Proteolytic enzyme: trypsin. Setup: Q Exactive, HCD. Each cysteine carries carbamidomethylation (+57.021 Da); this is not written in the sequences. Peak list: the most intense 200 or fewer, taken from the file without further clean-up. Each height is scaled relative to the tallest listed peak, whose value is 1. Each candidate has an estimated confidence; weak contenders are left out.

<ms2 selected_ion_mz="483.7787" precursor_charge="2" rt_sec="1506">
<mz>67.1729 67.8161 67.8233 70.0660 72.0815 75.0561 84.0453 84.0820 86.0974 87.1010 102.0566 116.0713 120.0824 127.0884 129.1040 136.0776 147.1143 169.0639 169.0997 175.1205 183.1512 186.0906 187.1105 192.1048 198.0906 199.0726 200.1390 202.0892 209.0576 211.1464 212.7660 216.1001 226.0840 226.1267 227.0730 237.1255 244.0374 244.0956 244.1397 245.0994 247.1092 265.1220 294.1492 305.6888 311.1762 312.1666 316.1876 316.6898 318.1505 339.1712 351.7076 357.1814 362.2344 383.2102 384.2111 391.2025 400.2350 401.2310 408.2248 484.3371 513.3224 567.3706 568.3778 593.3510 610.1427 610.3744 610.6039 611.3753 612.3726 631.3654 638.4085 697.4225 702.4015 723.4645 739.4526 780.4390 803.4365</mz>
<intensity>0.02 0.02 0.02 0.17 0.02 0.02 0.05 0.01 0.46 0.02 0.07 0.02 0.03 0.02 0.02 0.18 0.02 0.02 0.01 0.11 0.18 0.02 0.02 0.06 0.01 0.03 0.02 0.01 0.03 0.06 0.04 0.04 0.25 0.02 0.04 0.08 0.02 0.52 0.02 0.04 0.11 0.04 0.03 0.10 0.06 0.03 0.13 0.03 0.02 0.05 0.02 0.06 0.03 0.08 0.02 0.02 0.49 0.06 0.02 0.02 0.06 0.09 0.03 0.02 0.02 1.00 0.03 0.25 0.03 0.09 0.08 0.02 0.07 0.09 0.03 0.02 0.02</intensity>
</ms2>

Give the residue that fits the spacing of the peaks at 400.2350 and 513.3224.
The observed gap, 113.0874, agrees with the residue mass of leucine or isoleucine (L/I), 113.0841.

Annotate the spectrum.
610.3744  y5
244.0956  b2
400.2350  y3
86.0974  imm(L/I)
226.0840  b2-H2O
611.3753  y5 iso1
183.1512  internal LP-CO
70.0660  imm(P)
175.1205  y1
305.6888  y5++
723.4645  y6
383.2102  y3-NH3
102.0566  a1
211.1464  internal LP
513.3224  y4
357.1814  b3
84.0453  imm(E-H2O)
339.1712  b3-H2O
216.1001  a2
245.0994  b2 iso1
227.0730  b2-NH3
362.2344  y6++
87.1010  imm(L/I) iso1
384.2111  y3-NH3 iso1
593.3510  y5-NH3

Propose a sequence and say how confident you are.
ENLPIPQR
Est. probability: 98%
Also possible: none

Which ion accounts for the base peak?
m/z 610.3744 corresponds to y5, i.e. the last 5 residues (PIPQR), charge 1+.

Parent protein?
Delta-1-pyrroline-5-carboxylate synthase (ALDH18A1, P54886), residues 785 to 792.